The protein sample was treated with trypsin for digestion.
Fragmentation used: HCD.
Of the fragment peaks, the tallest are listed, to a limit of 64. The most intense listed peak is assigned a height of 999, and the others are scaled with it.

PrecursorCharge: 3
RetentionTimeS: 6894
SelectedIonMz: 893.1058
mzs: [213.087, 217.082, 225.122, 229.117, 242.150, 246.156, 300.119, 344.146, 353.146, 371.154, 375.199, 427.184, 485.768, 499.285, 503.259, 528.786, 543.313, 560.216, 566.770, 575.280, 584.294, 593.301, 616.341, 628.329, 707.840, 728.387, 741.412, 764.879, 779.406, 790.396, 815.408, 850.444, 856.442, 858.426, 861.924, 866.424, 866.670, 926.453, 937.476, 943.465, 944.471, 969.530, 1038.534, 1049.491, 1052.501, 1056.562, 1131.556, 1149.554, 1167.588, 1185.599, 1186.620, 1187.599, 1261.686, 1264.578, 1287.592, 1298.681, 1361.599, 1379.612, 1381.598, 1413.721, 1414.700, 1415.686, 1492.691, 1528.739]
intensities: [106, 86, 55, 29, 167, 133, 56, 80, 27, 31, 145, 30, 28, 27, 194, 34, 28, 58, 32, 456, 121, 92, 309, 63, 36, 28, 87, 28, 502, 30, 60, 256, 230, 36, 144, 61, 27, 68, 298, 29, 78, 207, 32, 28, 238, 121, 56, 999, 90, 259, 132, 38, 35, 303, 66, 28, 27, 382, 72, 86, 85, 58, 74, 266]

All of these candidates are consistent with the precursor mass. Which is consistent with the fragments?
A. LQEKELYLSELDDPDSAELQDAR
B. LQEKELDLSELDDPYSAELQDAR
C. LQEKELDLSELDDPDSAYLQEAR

Choice C, LQEKELDLSELDDPDSAYLQEAR. Matched b and y ion counts: 5 for A, 21 for B and 27 for C.

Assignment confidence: 99%
Fragment matches:
213.087 internal DP
217.082 internal SE
225.122 b2-NH3
229.117 internal LD
242.150 b2
246.156 y2
300.119 internal PDS
344.146 internal LDD
371.154 internal PDSA
375.199 y3
499.285 b4
503.259 y4
528.786 b9++
566.770 y10-NH3++
575.280 y10++
584.294 b10-H2O++
593.301 b10++
616.341 y5
628.329 b5
741.412 b6
764.879 b13++
779.406 y6
850.444 y7
856.442 b7
937.476 y8
969.530 b8
1052.501 y9
1056.562 b9
1131.556 y10-H2O
1149.554 y10
1167.588 b10-H2O
1185.599 b10
1264.578 y11
1298.681 b11
1361.599 y12-H2O
1379.612 y12
1413.721 b12
1492.691 y13
1528.739 b13